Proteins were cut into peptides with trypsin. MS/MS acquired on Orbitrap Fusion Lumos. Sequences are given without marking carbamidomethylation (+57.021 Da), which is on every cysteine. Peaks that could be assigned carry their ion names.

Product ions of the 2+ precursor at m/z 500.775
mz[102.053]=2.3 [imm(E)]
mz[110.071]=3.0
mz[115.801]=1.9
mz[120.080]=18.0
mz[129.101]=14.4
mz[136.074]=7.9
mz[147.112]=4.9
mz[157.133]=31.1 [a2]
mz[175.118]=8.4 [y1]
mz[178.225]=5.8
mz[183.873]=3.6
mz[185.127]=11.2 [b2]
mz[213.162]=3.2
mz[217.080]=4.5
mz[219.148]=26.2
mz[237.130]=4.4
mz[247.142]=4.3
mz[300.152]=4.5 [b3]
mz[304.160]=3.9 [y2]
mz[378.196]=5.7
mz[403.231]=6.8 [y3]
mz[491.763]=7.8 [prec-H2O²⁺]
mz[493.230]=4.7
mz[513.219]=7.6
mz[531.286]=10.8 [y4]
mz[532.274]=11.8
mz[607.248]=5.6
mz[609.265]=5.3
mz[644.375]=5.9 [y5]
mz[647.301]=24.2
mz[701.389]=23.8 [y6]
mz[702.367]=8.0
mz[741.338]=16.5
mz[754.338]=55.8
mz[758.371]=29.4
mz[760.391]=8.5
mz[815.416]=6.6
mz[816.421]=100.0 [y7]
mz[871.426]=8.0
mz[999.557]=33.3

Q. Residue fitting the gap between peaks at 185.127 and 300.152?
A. Between the peaks lies a gap of 115.025, matching aspartate (D), for which the residue mass is 115.027.

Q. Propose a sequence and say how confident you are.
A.
1. ALDGLQVER (prob. 0.99)

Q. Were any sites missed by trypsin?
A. Count: 0.

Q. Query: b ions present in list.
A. b2 and b3.